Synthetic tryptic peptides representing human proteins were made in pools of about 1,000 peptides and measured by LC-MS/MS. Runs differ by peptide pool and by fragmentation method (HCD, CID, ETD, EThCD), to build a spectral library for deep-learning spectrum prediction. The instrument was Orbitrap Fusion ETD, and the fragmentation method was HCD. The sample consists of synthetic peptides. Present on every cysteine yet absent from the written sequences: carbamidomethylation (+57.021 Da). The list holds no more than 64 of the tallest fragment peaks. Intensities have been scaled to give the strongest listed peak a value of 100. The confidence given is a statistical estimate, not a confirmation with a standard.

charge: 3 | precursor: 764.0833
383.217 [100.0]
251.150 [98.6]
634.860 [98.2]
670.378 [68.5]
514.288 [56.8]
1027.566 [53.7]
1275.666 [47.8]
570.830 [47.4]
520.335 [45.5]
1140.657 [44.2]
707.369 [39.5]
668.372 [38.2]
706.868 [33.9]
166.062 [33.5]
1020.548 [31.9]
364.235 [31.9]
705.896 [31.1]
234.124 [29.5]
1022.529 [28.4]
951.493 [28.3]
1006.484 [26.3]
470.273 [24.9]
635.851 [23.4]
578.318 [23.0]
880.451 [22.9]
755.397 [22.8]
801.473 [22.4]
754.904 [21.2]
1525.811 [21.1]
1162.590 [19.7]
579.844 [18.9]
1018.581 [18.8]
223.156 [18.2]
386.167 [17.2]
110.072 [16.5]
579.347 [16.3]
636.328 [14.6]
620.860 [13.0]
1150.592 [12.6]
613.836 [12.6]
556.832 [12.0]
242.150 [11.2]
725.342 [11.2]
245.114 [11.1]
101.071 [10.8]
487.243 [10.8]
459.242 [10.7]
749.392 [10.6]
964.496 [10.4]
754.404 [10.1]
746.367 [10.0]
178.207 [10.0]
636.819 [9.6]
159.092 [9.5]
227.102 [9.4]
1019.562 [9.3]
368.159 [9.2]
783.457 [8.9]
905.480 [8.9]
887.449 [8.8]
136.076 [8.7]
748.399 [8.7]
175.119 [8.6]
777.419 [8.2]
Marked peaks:
383.22  y7²⁺
251.15  b2
634.86  b11²⁺
670.38  b12²⁺
514.29  b9²⁺
1027.57  b9
570.83  b10²⁺
520.34  b4
1140.66  b10
668.37  y6
1020.55  y19²⁺
364.24  b3
705.90  b13²⁺
1022.53  y10
951.49  y9
470.27  y4
880.45  y8
755.40  b14-NH3²⁺+i
801.47  b7
754.90  b14-NH3²⁺
1525.81  b14
223.16  a2
386.17  internal QAAD
110.07  H immonium
1150.59  y11
242.15  internal IQ
101.07  Q immonium
754.40  b14-H2O²⁺
227.10  internal PE
783.46  b7-H2O
748.40  y7-NH3
Proposed sequence: IHLRPPSPEIQAADPPTPRPT [0.99]
Mods: none
Formula: C102H164N30O30
Calculated monoisotopic mass: 2289.2230 Da
Explained intensity: 66%
Backbone bonds with an ion: 12 of 20
Cleavage: one end was not made by the enzyme